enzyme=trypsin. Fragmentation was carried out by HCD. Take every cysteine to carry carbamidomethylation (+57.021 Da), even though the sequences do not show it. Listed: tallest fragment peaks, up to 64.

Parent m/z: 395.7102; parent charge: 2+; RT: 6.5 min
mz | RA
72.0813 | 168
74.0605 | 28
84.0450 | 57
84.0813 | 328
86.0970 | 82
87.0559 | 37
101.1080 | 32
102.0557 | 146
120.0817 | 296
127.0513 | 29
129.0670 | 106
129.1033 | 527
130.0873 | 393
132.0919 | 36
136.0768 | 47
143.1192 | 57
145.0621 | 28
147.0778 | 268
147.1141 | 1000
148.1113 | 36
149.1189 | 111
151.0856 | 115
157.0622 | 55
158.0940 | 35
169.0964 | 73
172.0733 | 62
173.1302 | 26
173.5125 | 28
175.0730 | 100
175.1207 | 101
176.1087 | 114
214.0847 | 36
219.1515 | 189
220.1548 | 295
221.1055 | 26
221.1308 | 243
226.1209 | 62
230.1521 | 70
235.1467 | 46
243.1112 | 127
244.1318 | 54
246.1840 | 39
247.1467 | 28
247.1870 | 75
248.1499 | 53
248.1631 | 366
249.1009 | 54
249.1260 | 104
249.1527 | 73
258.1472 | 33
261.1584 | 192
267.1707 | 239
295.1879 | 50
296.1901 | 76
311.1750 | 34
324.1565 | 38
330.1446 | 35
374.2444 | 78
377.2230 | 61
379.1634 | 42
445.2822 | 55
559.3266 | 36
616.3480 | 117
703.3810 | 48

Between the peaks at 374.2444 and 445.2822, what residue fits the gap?
The match is alanine (A): gap 71.0378, residue mass 71.0371.

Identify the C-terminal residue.
Lysine [K].

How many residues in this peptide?
Residue count: 8.

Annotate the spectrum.
147.1141: y(1)
261.1584: y(2)
374.2444: y(3)
445.2822: y(4)
559.3266: y(5)
616.3480: y(6)
703.3810: y(7)
175.0730: b(2)
129.1033: y(1)-H2O
130.0873: y(1)-NH3
244.1318: y(2)-NH3
157.0622: b(2)-H2O
214.0847: b(3)-H2O
147.0778: a(2)
243.1112: GNA internal
330.1446: SGNA internal
84.0813: immonium K-NH3
86.0970: immonium L/I
87.0559: immonium N
101.1080: immonium K

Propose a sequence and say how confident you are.
SSGNALNK
How sure: 0.99